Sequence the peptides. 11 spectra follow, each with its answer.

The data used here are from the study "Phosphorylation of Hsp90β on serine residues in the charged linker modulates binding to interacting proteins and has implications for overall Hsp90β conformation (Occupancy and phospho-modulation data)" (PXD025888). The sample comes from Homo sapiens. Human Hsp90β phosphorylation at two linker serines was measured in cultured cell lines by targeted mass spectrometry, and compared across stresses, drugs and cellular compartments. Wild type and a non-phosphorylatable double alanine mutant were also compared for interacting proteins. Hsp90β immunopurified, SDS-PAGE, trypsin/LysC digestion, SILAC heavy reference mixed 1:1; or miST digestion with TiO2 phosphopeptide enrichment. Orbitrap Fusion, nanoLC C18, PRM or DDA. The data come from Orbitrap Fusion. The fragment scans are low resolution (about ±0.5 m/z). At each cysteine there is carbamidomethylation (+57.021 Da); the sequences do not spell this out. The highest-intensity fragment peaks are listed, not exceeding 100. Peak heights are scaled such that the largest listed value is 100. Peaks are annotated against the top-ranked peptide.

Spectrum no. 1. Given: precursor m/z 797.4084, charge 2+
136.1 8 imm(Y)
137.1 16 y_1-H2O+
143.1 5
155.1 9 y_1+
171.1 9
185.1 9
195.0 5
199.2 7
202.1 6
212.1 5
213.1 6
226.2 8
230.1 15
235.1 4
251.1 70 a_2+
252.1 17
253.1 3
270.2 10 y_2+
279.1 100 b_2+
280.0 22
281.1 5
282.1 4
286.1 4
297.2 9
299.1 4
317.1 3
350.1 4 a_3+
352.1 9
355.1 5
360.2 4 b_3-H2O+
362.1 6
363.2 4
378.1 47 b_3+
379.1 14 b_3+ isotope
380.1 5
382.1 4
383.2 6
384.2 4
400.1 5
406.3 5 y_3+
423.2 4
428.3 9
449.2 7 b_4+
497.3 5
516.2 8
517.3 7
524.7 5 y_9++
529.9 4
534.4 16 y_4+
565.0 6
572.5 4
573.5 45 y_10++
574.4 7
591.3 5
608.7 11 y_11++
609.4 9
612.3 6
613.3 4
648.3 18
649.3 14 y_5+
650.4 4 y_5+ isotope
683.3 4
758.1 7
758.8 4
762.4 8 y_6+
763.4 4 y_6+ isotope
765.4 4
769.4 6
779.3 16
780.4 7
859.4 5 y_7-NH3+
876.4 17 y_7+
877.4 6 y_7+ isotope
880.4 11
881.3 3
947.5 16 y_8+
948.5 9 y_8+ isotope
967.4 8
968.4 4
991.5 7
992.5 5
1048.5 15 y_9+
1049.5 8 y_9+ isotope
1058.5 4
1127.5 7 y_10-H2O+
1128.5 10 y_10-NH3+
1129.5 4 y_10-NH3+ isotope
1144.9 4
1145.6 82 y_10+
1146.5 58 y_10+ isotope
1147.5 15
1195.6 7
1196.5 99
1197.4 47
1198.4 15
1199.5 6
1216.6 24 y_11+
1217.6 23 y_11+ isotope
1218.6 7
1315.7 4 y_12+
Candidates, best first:
1) DYVAPTANLDQK[Label:13C(6)15N(2)]DK[Label:13C(6)15N(2)]	0.99
Chemical formula: C56[13C]12H108N14[15N]4O25 | Theoretical neutral mass: 1592.8017 Da | Mass error: +0.3 ppm | Matched intensity: 54% | Cleavages seen: 12 of 13 | Observed mass: 1592.802 Da | Order taken from the database: D1-Y2

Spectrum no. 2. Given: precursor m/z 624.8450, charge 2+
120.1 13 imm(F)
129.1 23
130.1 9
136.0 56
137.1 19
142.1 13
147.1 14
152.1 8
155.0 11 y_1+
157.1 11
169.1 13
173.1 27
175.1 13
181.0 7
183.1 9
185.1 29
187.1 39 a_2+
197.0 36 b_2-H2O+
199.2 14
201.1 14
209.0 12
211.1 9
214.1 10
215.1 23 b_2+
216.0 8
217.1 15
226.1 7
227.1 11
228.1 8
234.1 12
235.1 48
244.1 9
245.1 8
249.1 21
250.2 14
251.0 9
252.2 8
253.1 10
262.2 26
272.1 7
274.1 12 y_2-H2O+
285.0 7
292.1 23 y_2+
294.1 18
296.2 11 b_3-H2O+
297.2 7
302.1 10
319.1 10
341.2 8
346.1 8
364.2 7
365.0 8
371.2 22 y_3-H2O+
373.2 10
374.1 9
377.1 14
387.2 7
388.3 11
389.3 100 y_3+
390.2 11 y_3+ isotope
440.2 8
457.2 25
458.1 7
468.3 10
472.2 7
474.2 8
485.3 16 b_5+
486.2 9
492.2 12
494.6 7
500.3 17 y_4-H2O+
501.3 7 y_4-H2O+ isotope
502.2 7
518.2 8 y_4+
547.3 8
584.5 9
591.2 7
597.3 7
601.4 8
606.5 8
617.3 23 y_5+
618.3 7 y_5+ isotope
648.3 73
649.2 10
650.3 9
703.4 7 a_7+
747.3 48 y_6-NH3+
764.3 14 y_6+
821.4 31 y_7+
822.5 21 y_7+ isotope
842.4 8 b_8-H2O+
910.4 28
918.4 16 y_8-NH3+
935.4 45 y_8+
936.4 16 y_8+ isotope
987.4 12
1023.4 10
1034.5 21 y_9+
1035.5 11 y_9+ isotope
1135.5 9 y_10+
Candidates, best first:
1) LTVNGFVEPHK[Label:13C(6)15N(2)]	0.99
Chemical formula: C51[13C]6H89N13[15N]2O16 | Theoretical neutral mass: 1247.6754 Da | Mass error: +0.1 ppm | Matched intensity: 40% | Cleavages seen: 10 of 10 | Observed mass: 1247.675 Da | Order taken from the database: none

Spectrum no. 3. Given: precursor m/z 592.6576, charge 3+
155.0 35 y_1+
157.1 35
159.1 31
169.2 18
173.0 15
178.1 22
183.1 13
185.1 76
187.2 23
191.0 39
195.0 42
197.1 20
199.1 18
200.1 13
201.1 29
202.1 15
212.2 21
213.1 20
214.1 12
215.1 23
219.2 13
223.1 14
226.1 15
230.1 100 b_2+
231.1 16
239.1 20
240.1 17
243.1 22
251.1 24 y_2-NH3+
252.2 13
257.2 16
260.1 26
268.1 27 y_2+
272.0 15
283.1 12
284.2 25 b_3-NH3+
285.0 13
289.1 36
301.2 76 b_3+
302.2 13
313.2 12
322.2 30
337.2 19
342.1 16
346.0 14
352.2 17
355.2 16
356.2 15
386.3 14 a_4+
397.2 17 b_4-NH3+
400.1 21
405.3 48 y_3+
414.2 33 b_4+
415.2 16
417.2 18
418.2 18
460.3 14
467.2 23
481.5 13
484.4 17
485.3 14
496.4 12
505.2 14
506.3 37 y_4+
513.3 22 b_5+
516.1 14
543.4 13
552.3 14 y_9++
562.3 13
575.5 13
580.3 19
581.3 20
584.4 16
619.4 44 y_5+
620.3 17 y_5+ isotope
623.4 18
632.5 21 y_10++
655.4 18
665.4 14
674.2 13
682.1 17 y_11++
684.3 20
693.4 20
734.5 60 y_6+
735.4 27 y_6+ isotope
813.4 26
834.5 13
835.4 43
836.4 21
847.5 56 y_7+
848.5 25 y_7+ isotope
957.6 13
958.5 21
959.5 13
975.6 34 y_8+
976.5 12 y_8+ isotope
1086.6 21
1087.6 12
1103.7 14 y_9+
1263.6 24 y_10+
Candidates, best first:
1) TQAIVCQQLDLTHLK[Label:13C(6)15N(2)]	0.99
Chemical formula: C70[13C]6H130N20[15N]2O24S | Theoretical neutral mass: 1774.9491 Da | Mass error: +1.1 ppm | Matched intensity: 36% | Cleavages seen: 13 of 14 | Observed mass: 1774.951 Da | Order taken from the database: T1-Q2

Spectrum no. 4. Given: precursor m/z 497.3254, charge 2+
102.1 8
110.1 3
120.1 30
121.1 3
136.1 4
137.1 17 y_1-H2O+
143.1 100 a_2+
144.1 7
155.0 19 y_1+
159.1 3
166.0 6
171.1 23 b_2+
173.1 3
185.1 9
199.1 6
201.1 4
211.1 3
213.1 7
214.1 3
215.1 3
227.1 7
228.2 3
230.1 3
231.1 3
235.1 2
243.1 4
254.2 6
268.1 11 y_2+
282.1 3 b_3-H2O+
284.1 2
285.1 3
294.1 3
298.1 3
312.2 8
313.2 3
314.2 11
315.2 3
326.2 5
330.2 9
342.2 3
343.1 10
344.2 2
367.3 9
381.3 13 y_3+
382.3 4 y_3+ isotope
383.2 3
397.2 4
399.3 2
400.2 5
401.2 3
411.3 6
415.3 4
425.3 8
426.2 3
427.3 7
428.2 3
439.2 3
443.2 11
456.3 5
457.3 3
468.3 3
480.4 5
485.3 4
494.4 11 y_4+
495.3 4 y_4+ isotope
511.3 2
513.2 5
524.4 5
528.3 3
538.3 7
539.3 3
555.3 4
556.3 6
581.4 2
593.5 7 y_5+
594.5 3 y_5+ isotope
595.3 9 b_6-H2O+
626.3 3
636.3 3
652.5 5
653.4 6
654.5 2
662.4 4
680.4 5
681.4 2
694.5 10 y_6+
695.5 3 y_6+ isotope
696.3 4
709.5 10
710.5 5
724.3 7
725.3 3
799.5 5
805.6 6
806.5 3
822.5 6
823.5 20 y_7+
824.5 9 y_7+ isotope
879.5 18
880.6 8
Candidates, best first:
1) GIETVLLIK[Label:13C(6)15N(2)]	0.99
Chemical formula: C40[13C]6H84N8[15N]2O13 | Theoretical neutral mass: 992.6361 Da | Mass error: +0.1 ppm | Matched intensity: 39% | Cleavages seen: 7 of 8 | Observed mass: 992.636 Da | Order taken from the database: G1-I2

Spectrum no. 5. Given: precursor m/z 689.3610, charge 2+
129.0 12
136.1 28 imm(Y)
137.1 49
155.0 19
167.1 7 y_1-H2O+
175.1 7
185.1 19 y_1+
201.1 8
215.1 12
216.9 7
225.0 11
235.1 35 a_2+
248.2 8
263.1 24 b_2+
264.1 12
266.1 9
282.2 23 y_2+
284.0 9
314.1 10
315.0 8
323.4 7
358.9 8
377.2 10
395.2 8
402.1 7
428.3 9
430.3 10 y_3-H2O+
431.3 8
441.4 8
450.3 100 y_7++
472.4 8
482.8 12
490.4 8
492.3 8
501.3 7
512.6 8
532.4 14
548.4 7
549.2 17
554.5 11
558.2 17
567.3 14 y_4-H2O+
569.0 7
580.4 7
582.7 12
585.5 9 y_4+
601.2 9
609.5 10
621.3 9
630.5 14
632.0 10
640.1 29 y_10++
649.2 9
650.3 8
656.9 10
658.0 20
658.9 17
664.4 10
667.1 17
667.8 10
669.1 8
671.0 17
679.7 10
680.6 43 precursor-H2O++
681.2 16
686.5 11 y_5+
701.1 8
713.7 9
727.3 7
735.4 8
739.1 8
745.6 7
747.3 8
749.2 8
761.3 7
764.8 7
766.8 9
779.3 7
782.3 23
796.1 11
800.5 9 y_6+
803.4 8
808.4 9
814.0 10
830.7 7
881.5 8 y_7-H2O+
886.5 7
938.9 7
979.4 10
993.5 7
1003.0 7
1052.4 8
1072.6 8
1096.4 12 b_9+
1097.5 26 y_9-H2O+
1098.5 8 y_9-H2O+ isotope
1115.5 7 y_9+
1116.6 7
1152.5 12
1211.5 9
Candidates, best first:
1) VYTDVNTHR[Label:13C(6)15N(4)]PR[Label:13C(6)15N(4)]	0.99
Chemical formula: C46[13C]12H92N12[15N]8O18 | Theoretical neutral mass: 1376.7064 Da | Mass error: +0.8 ppm | Matched intensity: 34% | Cleavages seen: 8 of 10 | Observed mass: 1376.707 Da | Order taken from the database: T3-D4, H8-R9

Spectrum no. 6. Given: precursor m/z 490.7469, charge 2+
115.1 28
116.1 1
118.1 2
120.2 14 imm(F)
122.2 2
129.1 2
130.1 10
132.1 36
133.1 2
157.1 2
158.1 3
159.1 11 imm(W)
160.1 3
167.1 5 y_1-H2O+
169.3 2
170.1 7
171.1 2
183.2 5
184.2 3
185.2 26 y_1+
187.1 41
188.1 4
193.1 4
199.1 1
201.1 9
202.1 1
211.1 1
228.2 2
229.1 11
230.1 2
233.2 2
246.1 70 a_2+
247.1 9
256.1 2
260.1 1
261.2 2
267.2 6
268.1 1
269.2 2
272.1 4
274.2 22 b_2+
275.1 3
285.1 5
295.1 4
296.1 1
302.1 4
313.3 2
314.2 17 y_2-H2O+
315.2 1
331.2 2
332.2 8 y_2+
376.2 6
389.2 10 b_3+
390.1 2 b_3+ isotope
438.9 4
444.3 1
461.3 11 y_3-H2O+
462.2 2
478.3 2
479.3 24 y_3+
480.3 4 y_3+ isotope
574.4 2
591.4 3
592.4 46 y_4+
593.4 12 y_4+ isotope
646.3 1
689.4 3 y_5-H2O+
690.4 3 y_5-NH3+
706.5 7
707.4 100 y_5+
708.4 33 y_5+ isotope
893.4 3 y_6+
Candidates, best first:
1) SWDIFFR[Label:13C(6)15N(4)]	0.99
Chemical formula: C42[13C]6H63N7[15N]4O11 | Theoretical neutral mass: 979.4791 Da | Mass error: +0.1 ppm | Matched intensity: 62% | Cleavages seen: 6 of 6 | Observed mass: 979.479 Da | Order taken from the database: none

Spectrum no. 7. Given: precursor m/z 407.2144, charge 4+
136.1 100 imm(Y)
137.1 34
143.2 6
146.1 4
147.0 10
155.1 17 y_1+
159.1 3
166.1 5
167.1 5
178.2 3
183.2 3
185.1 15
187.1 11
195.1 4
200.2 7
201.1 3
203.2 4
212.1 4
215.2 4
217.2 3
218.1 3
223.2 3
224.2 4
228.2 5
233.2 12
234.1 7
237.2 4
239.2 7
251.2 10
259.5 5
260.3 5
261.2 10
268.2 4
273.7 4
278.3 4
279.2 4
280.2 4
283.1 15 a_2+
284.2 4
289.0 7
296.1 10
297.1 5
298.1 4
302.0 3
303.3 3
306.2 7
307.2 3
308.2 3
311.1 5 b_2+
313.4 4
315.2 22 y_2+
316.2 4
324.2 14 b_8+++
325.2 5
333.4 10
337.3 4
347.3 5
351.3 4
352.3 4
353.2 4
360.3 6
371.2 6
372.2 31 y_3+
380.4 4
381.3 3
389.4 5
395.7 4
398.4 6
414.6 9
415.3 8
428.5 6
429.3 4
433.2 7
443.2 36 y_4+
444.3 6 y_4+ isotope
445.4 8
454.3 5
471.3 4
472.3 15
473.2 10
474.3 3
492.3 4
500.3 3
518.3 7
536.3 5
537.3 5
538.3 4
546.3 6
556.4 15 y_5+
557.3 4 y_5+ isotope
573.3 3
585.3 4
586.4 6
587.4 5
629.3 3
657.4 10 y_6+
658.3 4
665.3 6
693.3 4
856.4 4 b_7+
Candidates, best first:
1) YFLHTGHLTIAGCK[Label:13C(6)15N(2)]	0.99
Chemical formula: C68[13C]6H112N18[15N]2O19S | Theoretical neutral mass: 1624.8275 Da | Mass error: +0.6 ppm | Matched intensity: 36% | Cleavages seen: 8 of 13 | Observed mass: 1624.828 Da | Order taken from the database: Y1-F2, L3-H7

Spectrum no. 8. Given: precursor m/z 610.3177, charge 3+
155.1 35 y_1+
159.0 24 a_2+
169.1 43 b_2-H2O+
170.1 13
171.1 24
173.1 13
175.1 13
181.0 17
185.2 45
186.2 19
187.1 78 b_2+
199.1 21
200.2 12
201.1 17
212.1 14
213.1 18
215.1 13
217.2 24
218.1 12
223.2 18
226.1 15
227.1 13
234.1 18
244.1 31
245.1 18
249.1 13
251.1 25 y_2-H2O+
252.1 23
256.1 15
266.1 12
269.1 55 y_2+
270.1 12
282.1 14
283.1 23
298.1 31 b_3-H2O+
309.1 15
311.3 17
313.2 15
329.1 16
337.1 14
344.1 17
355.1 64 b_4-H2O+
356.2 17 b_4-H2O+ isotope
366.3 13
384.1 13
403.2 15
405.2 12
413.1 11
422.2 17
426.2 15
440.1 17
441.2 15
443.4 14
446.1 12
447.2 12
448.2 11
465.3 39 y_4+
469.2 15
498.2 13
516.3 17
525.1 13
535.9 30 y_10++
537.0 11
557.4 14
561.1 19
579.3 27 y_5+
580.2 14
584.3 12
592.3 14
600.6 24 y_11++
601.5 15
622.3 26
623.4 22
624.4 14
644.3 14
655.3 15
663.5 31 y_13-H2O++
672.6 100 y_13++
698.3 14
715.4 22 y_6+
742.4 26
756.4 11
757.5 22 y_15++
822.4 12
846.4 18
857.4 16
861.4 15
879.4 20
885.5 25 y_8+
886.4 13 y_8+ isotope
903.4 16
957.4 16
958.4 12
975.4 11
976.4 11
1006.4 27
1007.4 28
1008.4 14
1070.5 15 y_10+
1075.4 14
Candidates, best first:
1) EGEGLGSEGQGIK[Label:13C(6)15N(2)]NPVNK[Label:13C(6)15N(2)]	0.99
Chemical formula: C63[13C]12H125N19[15N]4O29 | Theoretical neutral mass: 1827.9298 Da | Mass error: +0.8 ppm | Matched intensity: 36% | Cleavages seen: 11 of 17 | Observed mass: 1827.931 Da | Order taken from the database: E1-G2, G4-L5, G6-S7, G9-Q10, G11-I12, P15-V16

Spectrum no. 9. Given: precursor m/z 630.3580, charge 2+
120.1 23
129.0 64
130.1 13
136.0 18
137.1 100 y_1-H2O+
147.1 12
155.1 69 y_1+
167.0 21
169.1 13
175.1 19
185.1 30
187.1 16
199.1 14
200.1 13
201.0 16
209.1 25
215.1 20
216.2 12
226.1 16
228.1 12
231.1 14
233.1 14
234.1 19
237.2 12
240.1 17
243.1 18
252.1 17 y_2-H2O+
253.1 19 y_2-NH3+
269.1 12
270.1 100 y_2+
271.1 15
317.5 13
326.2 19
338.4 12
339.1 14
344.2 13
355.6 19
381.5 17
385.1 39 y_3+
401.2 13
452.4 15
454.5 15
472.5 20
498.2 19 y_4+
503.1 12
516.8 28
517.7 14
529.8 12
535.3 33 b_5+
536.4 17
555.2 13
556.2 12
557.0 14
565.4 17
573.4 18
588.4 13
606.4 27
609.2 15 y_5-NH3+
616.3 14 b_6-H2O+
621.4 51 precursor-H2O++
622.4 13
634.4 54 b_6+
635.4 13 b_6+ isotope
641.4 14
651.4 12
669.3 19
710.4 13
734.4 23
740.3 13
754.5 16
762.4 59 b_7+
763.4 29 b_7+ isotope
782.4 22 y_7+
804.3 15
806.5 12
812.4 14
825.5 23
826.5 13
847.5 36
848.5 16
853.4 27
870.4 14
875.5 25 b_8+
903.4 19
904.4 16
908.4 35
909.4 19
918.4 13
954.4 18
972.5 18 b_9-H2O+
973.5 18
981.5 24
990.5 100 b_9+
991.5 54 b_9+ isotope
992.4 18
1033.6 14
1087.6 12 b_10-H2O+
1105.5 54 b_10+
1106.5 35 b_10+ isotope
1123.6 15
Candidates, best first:
1) R[Label:13C(6)15N(4)]PTLGVQLDDK[Label:13C(6)15N(2)]	0.99
Chemical formula: C41[13C]12H92N10[15N]6O18 | Theoretical neutral mass: 1258.7000 Da | Mass error: +1.1 ppm | Matched intensity: 41% | Cleavages seen: 7 of 10 | Observed mass: 1258.701 Da | Order taken from the database: R1-L4

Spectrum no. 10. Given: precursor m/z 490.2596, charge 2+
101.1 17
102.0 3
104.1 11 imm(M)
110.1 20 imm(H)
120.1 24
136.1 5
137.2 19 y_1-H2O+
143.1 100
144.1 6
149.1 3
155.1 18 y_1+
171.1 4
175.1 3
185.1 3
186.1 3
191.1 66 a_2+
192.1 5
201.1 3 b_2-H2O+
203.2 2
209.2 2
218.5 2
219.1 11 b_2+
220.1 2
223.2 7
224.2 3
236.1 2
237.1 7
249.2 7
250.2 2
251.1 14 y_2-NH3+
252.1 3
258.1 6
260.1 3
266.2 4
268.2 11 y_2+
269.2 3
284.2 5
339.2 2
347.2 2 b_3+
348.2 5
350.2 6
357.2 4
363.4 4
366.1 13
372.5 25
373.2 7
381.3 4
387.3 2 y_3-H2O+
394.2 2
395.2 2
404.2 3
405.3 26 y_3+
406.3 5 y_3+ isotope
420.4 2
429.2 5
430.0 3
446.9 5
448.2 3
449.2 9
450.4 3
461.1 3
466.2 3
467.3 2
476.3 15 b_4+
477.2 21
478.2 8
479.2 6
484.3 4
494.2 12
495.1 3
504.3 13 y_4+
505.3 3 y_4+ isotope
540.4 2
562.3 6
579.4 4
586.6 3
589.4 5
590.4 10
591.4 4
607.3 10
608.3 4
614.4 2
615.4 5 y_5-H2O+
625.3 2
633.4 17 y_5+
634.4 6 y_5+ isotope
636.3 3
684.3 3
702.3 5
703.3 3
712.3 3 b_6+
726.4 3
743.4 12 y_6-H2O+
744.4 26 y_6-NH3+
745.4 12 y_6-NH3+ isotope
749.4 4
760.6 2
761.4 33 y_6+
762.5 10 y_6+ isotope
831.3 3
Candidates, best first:
1) SMQEVHIK[Label:13C(6)15N(2)]	0.99
Chemical formula: C35[13C]6H70N10[15N]2O13S | Theoretical neutral mass: 978.5048 Da | Mass error: -0.2 ppm | Matched intensity: 43% | Cleavages seen: 6 of 7 | Observed mass: 978.505 Da | Order taken from the database: S1-M2

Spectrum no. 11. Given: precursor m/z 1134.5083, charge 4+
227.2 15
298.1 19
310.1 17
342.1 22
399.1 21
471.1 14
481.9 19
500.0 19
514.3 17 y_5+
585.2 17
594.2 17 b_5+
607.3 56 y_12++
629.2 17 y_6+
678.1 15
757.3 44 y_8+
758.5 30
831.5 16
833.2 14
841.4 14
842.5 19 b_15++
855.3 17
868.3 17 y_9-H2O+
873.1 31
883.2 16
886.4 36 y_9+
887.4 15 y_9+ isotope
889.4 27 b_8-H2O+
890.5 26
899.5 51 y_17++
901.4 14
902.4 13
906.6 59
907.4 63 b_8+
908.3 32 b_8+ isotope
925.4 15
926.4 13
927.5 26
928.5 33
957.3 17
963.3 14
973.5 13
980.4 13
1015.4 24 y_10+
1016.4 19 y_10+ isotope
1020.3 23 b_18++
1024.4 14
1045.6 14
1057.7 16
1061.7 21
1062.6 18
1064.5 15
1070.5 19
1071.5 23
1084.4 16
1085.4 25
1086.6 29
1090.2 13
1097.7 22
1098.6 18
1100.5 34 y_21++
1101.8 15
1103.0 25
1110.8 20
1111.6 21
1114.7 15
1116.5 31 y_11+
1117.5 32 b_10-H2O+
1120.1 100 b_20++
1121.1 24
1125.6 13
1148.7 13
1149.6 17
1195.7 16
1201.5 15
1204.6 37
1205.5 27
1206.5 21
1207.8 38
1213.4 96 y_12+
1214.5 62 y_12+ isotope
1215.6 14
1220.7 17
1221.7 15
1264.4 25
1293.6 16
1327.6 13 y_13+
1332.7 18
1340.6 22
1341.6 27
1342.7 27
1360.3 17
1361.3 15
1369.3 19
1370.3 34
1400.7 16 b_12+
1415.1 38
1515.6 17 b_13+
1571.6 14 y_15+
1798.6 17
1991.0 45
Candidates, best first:
1) K[Label:13C(6)15N(2)]LQDTPSEPMEK[Label:13C(6)15N(2)]DPAEPETVPDGETPEDENPTEEGADNSSAK[Label:13C(6)15N(2)]	0.99
Chemical formula: C167[13C]18H288N42[15N]6O81S | Theoretical neutral mass: 4534.0039 Da | Mass error: +0.0 ppm | Matched intensity: 37% | Cleavages seen: 18 of 41 | Observed mass: 4534.004 Da | Order taken from the database: K1-T5, P6-E8, P9-K12, P14-A15, E16-E18, T19-V20, D22-T25, P26-E27, D28-E29, G35-A36, N38-K42